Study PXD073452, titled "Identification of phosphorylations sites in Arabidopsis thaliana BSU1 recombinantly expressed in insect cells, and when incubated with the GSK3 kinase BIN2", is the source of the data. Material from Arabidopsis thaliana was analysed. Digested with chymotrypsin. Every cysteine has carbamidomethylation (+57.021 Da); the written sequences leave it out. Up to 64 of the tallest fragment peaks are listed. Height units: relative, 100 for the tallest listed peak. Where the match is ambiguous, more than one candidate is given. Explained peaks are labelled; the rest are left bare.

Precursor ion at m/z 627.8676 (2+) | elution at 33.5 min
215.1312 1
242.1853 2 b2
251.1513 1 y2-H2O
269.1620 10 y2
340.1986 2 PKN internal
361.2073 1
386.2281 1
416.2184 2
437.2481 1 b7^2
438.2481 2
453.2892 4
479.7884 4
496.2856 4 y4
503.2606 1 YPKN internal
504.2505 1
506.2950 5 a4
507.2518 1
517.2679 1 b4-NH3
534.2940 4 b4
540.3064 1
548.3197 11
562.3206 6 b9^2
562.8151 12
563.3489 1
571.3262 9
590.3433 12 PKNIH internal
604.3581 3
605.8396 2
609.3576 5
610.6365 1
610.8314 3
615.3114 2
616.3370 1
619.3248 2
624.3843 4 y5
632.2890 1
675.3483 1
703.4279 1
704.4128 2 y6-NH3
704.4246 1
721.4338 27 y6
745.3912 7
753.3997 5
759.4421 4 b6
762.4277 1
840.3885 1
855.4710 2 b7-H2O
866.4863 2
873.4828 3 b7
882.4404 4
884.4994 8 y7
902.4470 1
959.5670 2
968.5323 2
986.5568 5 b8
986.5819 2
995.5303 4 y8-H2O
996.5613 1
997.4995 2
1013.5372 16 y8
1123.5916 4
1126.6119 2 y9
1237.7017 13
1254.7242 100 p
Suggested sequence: KIEYPKNIHL 99%
Calculated mass: 1253.7132 Da | Precursor mass error: +5.9 ppm | Explained intensity: 65% | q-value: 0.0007